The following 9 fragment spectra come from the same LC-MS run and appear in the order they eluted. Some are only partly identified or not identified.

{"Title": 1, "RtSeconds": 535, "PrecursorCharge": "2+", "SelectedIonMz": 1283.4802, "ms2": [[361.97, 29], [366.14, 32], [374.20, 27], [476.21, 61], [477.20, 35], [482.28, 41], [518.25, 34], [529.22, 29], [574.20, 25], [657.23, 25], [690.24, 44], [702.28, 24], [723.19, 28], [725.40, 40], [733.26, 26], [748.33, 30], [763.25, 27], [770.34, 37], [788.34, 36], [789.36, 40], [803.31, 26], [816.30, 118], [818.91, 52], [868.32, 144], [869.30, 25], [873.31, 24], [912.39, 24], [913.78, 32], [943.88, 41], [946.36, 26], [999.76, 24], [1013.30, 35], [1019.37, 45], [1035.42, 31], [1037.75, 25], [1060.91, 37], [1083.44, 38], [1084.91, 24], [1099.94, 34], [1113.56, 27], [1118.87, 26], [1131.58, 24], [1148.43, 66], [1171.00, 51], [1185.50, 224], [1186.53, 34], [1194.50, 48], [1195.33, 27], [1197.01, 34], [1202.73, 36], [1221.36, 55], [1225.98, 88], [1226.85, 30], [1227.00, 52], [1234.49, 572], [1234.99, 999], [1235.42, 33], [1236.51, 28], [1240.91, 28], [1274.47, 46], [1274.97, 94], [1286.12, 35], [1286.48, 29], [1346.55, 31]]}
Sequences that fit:
- AAEEQGDDQDS(ph)EKSKPAGS(ph)DGER: more likely than not
- AAEEQGDDQDS(ph)EKS(ph)KPAGSDGER: less likely
The doubt is over which residue is modified.
Annotation for the first candidate: y4 (476.21) | b5 (529.22) | b13-18^2+ (733.26) | y8-98 (770.34) | b8 (816.30) | y8 (868.32) | y18^2+ (1019.37) | y10 (1083.44) | y11-98 (1113.56) | y11-17 (1194.50) | precursor-98^2+ (1234.49) | precursor-98^2+ isotope (1234.99) | precursor-18^2+ (1274.47) | precursor-17^2+ (1274.97)

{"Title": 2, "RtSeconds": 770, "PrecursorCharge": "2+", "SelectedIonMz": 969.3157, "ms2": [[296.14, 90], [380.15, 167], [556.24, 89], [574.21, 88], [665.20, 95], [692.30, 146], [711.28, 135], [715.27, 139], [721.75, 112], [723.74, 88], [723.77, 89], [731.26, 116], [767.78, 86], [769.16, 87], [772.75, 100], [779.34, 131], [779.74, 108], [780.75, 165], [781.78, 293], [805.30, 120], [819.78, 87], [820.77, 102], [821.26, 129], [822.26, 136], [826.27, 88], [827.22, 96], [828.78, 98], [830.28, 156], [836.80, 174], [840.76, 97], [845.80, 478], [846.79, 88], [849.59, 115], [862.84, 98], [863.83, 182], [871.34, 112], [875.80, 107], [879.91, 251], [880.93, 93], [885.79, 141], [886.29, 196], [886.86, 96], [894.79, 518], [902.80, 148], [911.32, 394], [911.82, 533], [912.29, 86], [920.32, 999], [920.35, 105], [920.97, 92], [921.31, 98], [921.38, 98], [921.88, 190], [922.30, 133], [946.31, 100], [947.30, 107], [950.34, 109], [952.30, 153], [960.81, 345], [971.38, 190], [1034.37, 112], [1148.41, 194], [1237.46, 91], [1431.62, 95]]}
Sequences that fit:
- AHSTASHSSS(ph)NS(ph)EDTEM: about even
- AHSTASHSS(ph)SNS(ph)EDTEM: less likely
- AHSTASHSS(ph)S(ph)NSEDTEM: less likely
The doubt is over which residue is modified.
Annotation for the first candidate: b3 (296.14) | y3 (380.15) | b11^2+ (574.21) | b7 (692.30) | b8 (779.34) | b14^2+ (779.74) | b15-18^2+ (821.26) | b15^2+ (830.28) | b16-98^2+ (845.80) | b16-18^2+ (885.79) | b16-17^2+ (886.29) | b16^2+ (894.79) | precursor-98^2+ (920.32) | precursor-17^2+ (960.81)

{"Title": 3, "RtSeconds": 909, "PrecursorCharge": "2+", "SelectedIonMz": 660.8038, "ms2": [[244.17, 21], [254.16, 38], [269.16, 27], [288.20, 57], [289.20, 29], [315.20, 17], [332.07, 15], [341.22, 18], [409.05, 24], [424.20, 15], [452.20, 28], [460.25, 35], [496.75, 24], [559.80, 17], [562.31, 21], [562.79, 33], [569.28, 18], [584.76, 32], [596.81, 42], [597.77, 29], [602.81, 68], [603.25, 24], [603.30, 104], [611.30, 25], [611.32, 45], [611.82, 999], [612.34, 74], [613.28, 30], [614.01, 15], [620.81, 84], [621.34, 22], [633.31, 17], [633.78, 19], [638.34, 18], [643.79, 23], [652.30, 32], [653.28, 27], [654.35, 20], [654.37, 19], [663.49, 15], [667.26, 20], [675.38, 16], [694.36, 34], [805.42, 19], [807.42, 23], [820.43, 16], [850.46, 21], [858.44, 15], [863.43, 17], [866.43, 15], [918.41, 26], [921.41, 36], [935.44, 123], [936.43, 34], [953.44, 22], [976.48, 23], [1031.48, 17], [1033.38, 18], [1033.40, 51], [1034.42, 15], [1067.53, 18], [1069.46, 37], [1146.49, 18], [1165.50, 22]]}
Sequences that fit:
- RPAPSGGAS(ph)GDLR: highly likely
Modifications: phosphorylation on S9; Formula: C50H86N19O21P; Explained intensity: 48%
Annotation: b2 (254.16) | y2 (288.20) | y4 (460.25) | precursor-98^2+ (611.82) | precursor-17^2+ (652.30) | b8 (694.36) | b11-98 (935.44) | b11 (1033.40) | b12 (1146.49)

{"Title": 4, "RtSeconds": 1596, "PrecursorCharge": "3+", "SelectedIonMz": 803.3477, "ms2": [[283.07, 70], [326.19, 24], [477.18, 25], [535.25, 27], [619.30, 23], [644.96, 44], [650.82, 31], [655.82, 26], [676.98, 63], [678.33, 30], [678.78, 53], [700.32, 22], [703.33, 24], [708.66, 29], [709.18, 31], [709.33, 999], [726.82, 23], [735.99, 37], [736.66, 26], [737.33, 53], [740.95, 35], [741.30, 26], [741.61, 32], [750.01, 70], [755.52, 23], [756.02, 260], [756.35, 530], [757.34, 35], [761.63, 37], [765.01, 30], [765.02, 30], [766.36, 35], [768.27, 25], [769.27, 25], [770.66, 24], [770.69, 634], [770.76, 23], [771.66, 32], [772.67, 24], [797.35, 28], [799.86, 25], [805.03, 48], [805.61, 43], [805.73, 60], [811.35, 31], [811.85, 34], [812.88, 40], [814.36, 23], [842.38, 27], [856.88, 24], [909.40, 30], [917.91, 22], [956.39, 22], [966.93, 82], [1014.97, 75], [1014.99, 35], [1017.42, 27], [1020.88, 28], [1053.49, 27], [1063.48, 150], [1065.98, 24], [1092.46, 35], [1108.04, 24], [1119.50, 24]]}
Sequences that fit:
- TT(ph)PPPGRPPAPSSEEEDGEAVAH: more likely than not
- T(ph)TPPPGRPPAPSSEEEDGEAVAH: less likely
The doubt is over which residue is modified.
Annotation for the first candidate: b2 (283.07) | y3 (326.19) | b4 (477.18) | y20^3+ (676.98) | y13^2+ (678.78) | y21^3+ (709.33) | b14^2+ (726.82) | precursor-98^3+ (770.69) | precursor-18^3+ (797.35) | y16^2+ (811.35) | y16^2+ isotope (811.85) | y18-17^2+ (909.40) | y18^2+ (917.91) | y9 (956.39) | y20^2+ (1014.97) | y21^2+ (1063.48)

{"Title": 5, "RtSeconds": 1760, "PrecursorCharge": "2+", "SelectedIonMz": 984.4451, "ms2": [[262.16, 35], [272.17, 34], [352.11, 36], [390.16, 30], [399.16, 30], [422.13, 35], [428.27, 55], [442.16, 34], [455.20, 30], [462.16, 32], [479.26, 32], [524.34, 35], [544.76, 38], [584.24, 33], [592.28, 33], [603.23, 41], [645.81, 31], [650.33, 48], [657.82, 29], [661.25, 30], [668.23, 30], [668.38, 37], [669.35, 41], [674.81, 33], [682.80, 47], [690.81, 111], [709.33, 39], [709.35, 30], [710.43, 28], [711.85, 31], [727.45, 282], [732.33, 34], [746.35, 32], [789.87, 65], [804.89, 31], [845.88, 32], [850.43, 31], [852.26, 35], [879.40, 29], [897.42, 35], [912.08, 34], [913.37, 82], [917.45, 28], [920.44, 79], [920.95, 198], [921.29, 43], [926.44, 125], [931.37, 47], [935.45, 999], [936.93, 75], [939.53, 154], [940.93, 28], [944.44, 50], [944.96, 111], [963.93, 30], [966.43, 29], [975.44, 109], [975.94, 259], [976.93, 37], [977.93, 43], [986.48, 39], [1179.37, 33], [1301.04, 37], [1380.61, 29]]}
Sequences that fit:
- SSSQSGSGPSS(ph)PDSVLRPR: highly likely
- SSSQSGSGPS(ph)SPDSVLRPR: less likely
The doubt is over which residue is modified.
Modifications: phosphorylation on S11; Formula: C75H127N26O34P; Explained intensity: 54%
Annotation for the first candidate: y2 (272.17) | b4 (390.16) | y3 (428.27) | y4-17 (524.34) | y9-18^2+ (544.76) | b7-18 (603.23) | y11^2+ (645.81) | b8-17 (661.25) | y13-17^2+ (709.33) | y6-17 (710.43) | y6 (727.45) | y14^2+ (746.35) | y15^2+ (789.87) | y16-98^2+ (804.89) | y17^2+ (897.42) | b11-98 (931.37) | precursor-98^2+ (935.45) | y8 (939.53) | y18^2+ (940.93) | precursor-18^2+ (975.44) | precursor-17^2+ (975.94)

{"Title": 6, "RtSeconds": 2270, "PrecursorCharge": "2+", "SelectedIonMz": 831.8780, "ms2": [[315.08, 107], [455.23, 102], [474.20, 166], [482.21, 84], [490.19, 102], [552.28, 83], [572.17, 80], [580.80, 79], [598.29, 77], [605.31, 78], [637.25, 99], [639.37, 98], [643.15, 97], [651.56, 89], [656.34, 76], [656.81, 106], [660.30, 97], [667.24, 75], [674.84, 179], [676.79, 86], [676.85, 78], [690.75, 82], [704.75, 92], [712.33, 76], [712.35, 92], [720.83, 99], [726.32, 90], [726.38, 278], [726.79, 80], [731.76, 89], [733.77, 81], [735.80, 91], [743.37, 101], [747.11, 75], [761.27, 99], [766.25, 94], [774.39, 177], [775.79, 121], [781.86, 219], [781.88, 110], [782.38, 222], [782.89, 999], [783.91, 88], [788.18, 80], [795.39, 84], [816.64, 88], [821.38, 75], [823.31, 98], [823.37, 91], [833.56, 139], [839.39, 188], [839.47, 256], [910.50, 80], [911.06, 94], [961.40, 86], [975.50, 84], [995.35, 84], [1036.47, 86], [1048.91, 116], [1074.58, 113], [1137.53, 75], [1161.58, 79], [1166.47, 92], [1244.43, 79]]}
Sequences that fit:
- S(ph)FTSSYAISAANHVK: highly likely
Modifications: phosphorylation on S1; Formula: C70H108N19O26P; Explained intensity: 34%
Annotation: b2 (315.08) | b5-18 (572.17) | y11^2+ (580.80) | b13-98^2+ (660.30) | y13^2+ (674.84) | b7-98 (726.32) | y7 (726.38) | precursor-98^2+ (782.89) | precursor-17^2+ (823.37) | b8-98 (839.39) | y8 (839.47) | y9 (910.50) | b11 (1166.47)

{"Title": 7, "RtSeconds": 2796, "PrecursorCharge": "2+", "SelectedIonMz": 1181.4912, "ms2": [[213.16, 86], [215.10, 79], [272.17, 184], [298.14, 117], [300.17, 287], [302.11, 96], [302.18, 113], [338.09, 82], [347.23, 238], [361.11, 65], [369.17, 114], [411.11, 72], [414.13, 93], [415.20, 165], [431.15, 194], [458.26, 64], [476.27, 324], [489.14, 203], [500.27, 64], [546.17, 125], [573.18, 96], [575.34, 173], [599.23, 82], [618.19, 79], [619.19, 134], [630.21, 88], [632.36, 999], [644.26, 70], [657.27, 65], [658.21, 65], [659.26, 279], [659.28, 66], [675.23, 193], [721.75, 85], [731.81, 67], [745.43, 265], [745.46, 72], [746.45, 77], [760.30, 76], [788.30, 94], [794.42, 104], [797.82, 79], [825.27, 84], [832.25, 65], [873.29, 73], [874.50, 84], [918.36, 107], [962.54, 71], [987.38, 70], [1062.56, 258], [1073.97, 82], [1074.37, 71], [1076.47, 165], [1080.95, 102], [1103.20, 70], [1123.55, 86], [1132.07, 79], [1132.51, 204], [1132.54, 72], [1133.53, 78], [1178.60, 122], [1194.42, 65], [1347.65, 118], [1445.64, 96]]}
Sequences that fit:
- IWDEDEES(ph)TDTSEIGVETVK: more likely than not
- IWDEDEEST(ph)DTSEIGVETVK: less likely
The doubt is over which residue is modified.
Annotation for the first candidate: a2 (272.17) | b2 (300.17) | internal-WD (302.11) | y3 (347.23) | b3 (415.20) | internal-WDE (431.15) | y4-18 (458.26) | y4 (476.27) | internal-DEDE (489.14) | y5 (575.34) | y6 (632.36) | b5 (659.26) | b6 (788.30) | y10 (1062.56) | precursor-98^2+ (1132.51) | y13-98 (1347.65) | y13 (1445.64)

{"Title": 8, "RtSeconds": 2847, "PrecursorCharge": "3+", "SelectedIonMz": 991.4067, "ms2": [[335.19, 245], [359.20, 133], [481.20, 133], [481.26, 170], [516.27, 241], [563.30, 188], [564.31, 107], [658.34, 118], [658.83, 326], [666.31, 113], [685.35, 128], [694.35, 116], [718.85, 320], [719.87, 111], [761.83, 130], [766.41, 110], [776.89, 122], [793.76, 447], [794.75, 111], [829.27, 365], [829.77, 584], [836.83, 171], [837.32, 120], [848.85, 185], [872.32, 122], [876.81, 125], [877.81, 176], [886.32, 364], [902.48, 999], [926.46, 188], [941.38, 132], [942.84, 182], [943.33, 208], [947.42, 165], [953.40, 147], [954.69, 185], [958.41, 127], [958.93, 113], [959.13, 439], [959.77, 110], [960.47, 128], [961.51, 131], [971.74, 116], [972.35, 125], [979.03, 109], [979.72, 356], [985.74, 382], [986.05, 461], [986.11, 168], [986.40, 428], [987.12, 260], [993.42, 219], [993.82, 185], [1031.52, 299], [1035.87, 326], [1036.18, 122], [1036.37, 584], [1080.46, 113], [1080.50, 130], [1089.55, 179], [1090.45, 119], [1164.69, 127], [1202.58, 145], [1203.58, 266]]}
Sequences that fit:
- LHGGFDS(ph)DC(cam)SEDGEALNGEPELDLTSK: about even
- LHGGFDSDC(cam)S(ph)EDGEALNGEPELDLTSK: less likely
The doubt is over which residue is modified.
Annotation for the first candidate: y3 (335.19) | y9^2+ (516.27) | y5 (563.30) | y12^2+ (658.34) | y13-17^2+ (685.35) | b14^2+ (793.76) | b15^2+ (829.27) | b15^2+ isotope (829.77) | b16-98^2+ (836.83) | b16-18^2+ (876.81) | y8 (902.48) | b17^2+ (942.84) | precursor-17^3+ (985.74) | y9 (1031.52) | b19^2+ (1035.87) | b19^2+ isotope (1036.37) | y11 (1202.58)

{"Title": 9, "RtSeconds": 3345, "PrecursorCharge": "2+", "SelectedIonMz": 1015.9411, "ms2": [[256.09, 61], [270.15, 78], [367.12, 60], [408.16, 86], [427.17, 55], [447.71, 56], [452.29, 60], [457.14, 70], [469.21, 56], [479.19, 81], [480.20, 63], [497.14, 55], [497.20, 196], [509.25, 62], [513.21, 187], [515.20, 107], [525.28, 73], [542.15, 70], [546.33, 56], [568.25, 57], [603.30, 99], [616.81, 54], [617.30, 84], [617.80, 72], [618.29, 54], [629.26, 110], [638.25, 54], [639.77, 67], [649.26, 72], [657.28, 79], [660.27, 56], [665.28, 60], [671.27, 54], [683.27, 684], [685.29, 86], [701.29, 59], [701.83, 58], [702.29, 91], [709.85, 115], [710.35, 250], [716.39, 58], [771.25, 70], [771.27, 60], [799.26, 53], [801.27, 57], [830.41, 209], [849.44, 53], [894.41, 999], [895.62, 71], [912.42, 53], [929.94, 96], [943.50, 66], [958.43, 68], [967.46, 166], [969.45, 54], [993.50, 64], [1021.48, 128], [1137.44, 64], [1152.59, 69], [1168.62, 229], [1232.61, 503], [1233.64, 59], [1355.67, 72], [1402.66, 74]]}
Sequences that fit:
- S(ph)TSEGAWPQLPSGLSM(ox)MR: less likely
- S(ph)TSEGAWPQLPSGLSMM(ox)R: less likely
- STS(ph)EGAWPQLPSGLSM(ox)MR: less likely
The doubt is over which residue is modified.
Annotation for the first candidate: b6-98 (515.20) | internal-WPQL (525.28) | b5 (542.15) | y11^2+ (616.81) | b7-98 (701.29) | y12^2+ (709.85) | a7 (771.27) | b7 (799.26) | y8-64 (830.41) | y8 (894.41) | y9-64 (943.50) | b10 (1137.44) | y11 (1232.61)

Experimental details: Organism of origin: Homo sapiens. The proteins underwent trypsin digestion. Which instrument? autoflex.